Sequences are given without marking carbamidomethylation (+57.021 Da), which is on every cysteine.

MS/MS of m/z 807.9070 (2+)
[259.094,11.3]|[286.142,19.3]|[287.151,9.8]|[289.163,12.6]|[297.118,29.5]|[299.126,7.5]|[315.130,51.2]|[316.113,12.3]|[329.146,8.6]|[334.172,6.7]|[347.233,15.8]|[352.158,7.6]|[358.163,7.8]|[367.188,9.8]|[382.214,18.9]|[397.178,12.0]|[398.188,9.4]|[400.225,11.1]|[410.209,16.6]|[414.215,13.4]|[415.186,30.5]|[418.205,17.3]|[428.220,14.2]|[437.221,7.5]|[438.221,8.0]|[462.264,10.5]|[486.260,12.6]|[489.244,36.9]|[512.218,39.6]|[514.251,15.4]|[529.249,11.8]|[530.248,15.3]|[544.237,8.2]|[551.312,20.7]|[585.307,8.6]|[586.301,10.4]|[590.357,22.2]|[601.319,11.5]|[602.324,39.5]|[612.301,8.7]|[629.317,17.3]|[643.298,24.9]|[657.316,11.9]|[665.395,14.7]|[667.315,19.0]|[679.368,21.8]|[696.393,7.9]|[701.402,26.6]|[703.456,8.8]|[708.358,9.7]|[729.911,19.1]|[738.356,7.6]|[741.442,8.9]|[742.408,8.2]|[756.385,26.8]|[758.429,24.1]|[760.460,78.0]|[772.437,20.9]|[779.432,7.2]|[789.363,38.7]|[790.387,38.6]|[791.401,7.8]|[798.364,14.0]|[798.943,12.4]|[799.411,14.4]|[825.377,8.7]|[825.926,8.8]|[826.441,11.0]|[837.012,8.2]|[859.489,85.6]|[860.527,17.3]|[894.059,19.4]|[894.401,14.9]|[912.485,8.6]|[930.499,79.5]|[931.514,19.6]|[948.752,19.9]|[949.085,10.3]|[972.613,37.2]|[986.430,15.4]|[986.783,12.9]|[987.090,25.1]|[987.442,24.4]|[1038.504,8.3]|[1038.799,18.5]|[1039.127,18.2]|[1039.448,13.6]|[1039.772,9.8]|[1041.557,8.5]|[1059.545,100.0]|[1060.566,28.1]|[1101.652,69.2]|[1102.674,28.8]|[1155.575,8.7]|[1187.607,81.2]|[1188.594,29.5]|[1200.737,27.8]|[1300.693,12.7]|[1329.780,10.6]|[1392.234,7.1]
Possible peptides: {"EANLQEASAVIAENR": 0.99}
Modified residues: none | Precursor mass error: -0.9 ppm | Intensity explained: 29% | Protein match: Outer membrane efflux protein domain protein (MXAN_6487, Q1CYB4) | Species: Myxococcus xanthus | Neutral mass: 1613.799 Da
Peaks accounted for: 1059.545 [y10], 1187.607 [y11], 930.499 [y9], 315.130 [b3], 602.324 [y5], 489.244 [y4], 297.118 [b3-18], 701.402 [y6], 772.437 [y7], 667.315 [b6-18], 418.205 [y3], 410.209 [b4-18], 428.220 [b4], 1300.693 [y12], 289.163 [y2], 825.377 [b8-18], 329.146 [QEA internal], 585.307 [y5-17], 912.485 [y9-18], 738.356 [b7-18]
Probable second peptide in the scan: VGEEVEIVGIKDTVK, 2+, precursor 807.95. Ions: 286.142 [b3], 347.233 [y3], 415.186 [b4], 514.251 [b5], 590.357 [y5], 643.298 [b6], 756.385 [b7], 760.460 [y7], 972.613 [y9], 1101.652 [y10]

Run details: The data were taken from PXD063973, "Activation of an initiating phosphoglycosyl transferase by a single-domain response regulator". Sample from Myxococcus xanthus DK 1622. Cells grown exponentially in 1% CTT broth; whole-cell SLS lysis, trypsin digest and DIA, or biotin labelling, streptavidin pull-down and on-bead digest with DDA; nanoLC C18, Orbitrap Exploris 480, HCD. Recorded for this sample: strain: DK1622 background; material: cells. The protein sample was treated with trypsin for digestion. Run on Orbitrap Exploris 480, fragmented with HCD.